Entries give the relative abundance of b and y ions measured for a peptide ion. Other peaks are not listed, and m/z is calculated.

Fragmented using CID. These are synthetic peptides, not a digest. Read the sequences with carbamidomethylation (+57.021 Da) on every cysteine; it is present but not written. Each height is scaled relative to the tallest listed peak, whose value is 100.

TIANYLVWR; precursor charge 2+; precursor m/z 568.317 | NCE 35
> 175.119; 3 "y_1"
> 215.139; 21 "b_2"
> 286.176; 5 "b_3"
> 287.179; 1 "y_4^2+"
> 361.198; 46 "y_2"
> 400.219; 4 "b_4"
> 425.732; 1 "y_6^2+"
> 460.267; 30 "y_3"
> 461.251; 10 "y_7^2+"
> 517.793; 2 "y_8^2+"
> 563.282; 1 "b_5"
> 573.351; 20 "y_4"
> 676.366; 7 "b_6"
> 736.414; 14 "y_5"
> 775.435; 11 "b_7"
> 850.457; 18 "y_6"
> 921.494; 100 "y_7"
> 961.514; 2 "b_8"
> 1034.578; 1 "y_8"

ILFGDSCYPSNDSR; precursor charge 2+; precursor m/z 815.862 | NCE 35
> 262.151; 5 "y_2"
> 374.244; 2 "b_3"
> 377.178; 3 "y_3"
> 431.265; 1 "b_4"
> 491.221; 2 "y_4"
> 499.703; 1 "y_8^2+"
> 543.219; 1 "y_9^2+"
> 546.292; 5 "b_5"
> 578.253; 5 "y_5"
> 600.733; 1 "y_10^2+"
> 629.244; 1 "y_11^2+"
> 633.324; 3 "b_6"
> 675.306; 100 "y_6"
> 702.778; 75 "y_12^2+"
> 759.320; 8 "y_13^2+"
> 793.355; 9 "b_7"
> 838.369; 25 "y_7"
> 956.418; 33 "b_8"
> 998.400; 13 "y_8"
> 1053.471; 2 "b_9"
> 1085.432; 17 "y_9"
> 1140.503; 1 "b_10"
> 1200.459; 6 "y_10"
> 1254.546; 2 "b_11"
> 1257.480; 17 "y_11"
> 1369.573; 6 "b_12"
> 1404.548; 9 "y_12"
> 1456.605; 1 "b_13"
> 1517.633; 1 "y_13"

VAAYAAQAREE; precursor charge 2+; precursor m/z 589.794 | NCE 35
> 171.113; 4 "b_2"
> 242.150; 18 "b_3"
> 277.103; 14 "y_2"
> 352.172; 1 "y_6^2+"
> 387.691; 3 "y_7^2+"
> 405.213; 20 "b_4"
> 433.204; 53 "y_3"
> 451.746; 12 "b_9^2+"
> 469.222; 6 "y_8^2+"
> 476.250; 45 "b_5"
> 504.241; 100 "y_4"
> 516.267; 49 "b_10^2+"
> 540.259; 6 "y_10^2+"
> 547.287; 36 "b_6"
> 632.300; 57 "y_5"
> 675.346; 42 "b_7"
> 703.337; 99 "y_6"
> 746.383; 37 "b_8"
> 774.374; 83 "y_7"
> 902.484; 86 "b_9"
> 937.437; 38 "y_8"
> 1008.474; 30 "y_9"
> 1031.527; 23 "b_10"
> 1079.512; 4 "y_10"

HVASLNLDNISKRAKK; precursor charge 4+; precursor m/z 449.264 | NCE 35
> 138.108; 1 "y_2^2+"
> 147.113; 4 "y_1"
> 168.120; 1 "y_4^3+"
> 237.135; 7 "b_2"
> 251.677; 1 "y_4^2+"
> 254.648; 3 "b_5^2+"
> 275.208; 1 "y_2"
> 277.524; 1 "y_7^3+"
> 308.172; 3 "b_3"
> 311.669; 3 "b_6^2+"
> 315.538; 15 "y_8^3+"
> 315.724; 15 "y_5^2+"
> 346.245; 2 "y_3"
> 353.880; 5 "y_9^3+"
> 359.240; 8 "y_6^2+"
> 368.211; 7 "b_7^2+"
> 391.575; 18 "y_10^3+"
> 395.204; 25 "b_4"
> 415.782; 8 "y_7^2+"
> 425.725; 7 "b_8^2+"
> 429.589; 28 "y_11^3+"
> 431.570; 20 "b_12^3+"
> 467.284; 5 "y_12^3+"
> 472.804; 28 "y_8^2+"
> 483.604; 3 "b_13^3+"
> 496.295; 4 "y_13^3+"
> 502.346; 6 "y_4"
> 507.283; 4 "b_14^3+"
> 508.288; 27 "b_5"
> 519.974; 15 "y_14^3+"
> 530.317; 100 "y_9^2+"
> 539.288; 4 "b_10^2+"
> 549.981; 37 "b_15^3+"
> 552.997; 25 "y_15^3+"
> 582.804; 9 "b_11^2+"
> 586.859; 70 "y_10^2+"
> 622.331; 37 "b_6"
> 630.441; 2 "y_5"
> 643.881; 40 "y_11^2+"
> 700.423; 3 "y_12^2+"
> 717.473; 2 "y_6"
> 735.415; 4 "b_7"
> 743.939; 1 "y_13^2+"
> 760.421; 1 "b_14^2+"
> 779.457; 1 "y_14^2+"
> 824.468; 1 "b_15^2+"
> 850.442; 1 "b_8"
> 944.600; 1 "y_8"
> 964.485; 1 "b_9"

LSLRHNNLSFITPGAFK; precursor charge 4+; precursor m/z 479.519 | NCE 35
> 147.113; 1 "y_1"
> 183.113; 1 "y_3^2+"
> 201.123; 3 "b_2"
> 203.127; 1 "b_5^3+"
> 241.142; 1 "b_6^3+"
> 260.150; 35 "y_5^2+"
> 279.156; 2 "b_7^3+"
> 294.181; 2 "y_2"
> 304.187; 1 "b_5^2+"
> 310.674; 10 "y_6^2+"
> 314.207; 4 "b_3"
> 316.851; 1 "b_8^3+"
> 361.209; 2 "b_6^2+"
> 365.218; 4 "y_3"
> 367.216; 4 "y_7^2+"
> 418.230; 3 "b_7^2+"
> 422.240; 9 "y_4"
> 432.579; 4 "b_11^3+"
> 440.750; 2 "y_8^2+"
> 466.261; 100 "b_12^3+"
> 470.309; 42 "b_4"
> 474.772; 1 "b_8^2+"
> 482.589; 1 "y_13^3+"
> 484.266; 1 "y_9^2+"
> 498.612; 2 "b_13^3+"
> 517.619; 1 "b_14^3+"
> 518.288; 3 "b_9^2+"
> 519.293; 44 "y_5"
> 534.623; 1 "y_14^3+"
> 540.808; 2 "y_10^2+"
> 541.298; 2 "b_15^3+"
> 572.318; 4 "y_15^3+"
> 590.321; 5 "b_16^3+"
> 591.823; 17 "b_10^2+"
> 597.830; 3 "y_11^2+"
> 601.328; 8 "y_16^3+"
> 607.367; 3 "b_5"
> 620.340; 15 "y_6"
> 648.365; 43 "b_11^2+"
> 654.851; 3 "y_12^2+"
> 698.888; 51 "b_12^2+"
> 723.380; 1 "y_13^2+"
> 733.424; 1 "y_7"
> 747.415; 2 "b_13^2+"
> 775.926; 1 "b_14^2+"
> 801.431; 1 "y_14^2+"
> 811.444; 2 "b_15^2+"
> 880.493; 1 "y_8"
> 901.489; 1 "y_16^2+"
> 948.537; 1 "b_8"
> 967.525; 1 "y_9"
> 1035.569; 1 "b_9"
> 1194.652; 1 "y_11"

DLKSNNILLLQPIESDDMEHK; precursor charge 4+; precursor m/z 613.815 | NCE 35
> 182.090; 1 "y_4^3+"
> 207.111; 1 "y_3^2+"
> 220.432; 1 "y_5^3+"
> 222.626; 1 "b_4^2+"
> 229.118; 2 "b_2"
> 284.172; 2 "y_2"
> 330.145; 1 "y_5^2+"
> 336.669; 3 "b_6^2+"
> 357.213; 3 "b_3"
> 368.494; 1 "y_9^3+"
> 387.658; 1 "y_6^2+"
> 393.211; 22 "b_7^2+"
> 400.845; 4 "y_10^3+"
> 413.214; 1 "y_3"
> 431.174; 1 "y_7^2+"
> 443.531; 3 "y_11^3+"
> 444.245; 3 "b_4"
> 449.753; 17 "b_8^2+"
> 481.226; 2 "y_12^3+"
> 506.295; 6 "b_9^2+"
> 544.255; 2 "y_4"
> 552.237; 2 "y_9^2+"
> 556.615; 21 "y_14^3+"
> 558.288; 3 "b_5"
> 562.837; 11 "b_10^2+"
> 594.310; 9 "y_15^3+"
> 600.764; 13 "y_10^2+"
> 626.867; 2 "b_11^2+"
> 632.324; 3 "y_16^3+"
> 659.282; 2 "y_5"
> 664.793; 14 "y_11^2+"
> 670.338; 5 "y_17^3+"
> 672.331; 24 "b_6"
> 675.393; 2 "b_12^2+"
> 699.349; 3 "y_18^3+"
> 721.335; 31 "y_12^2+"
> 731.935; 7 "b_13^2+"
> 742.047; 11 "y_19^3+"
> 769.383; 6 "b_20^3+"
> 774.309; 4 "y_6"
> 777.877; 58 "y_13^2+"
> 785.415; 14 "b_7"
> 796.456; 2 "b_14^2+"
> 834.419; 100 "y_14^2+"
> 890.961; 1 "y_15^2+"
> 897.486; 1 "b_16^2+"
> 898.499; 6 "b_8"
> 947.983; 1 "y_16^2+"
> 990.383; 1 "y_8"
> 1011.583; 3 "b_9"
> 1020.520; 1 "b_18^2+"
> 1103.467; 1 "y_9"
> 1112.568; 1 "y_19^2+"
> 1124.667; 1 "b_10"
> 1200.520; 1 "y_10"
> 1252.726; 1 "b_11"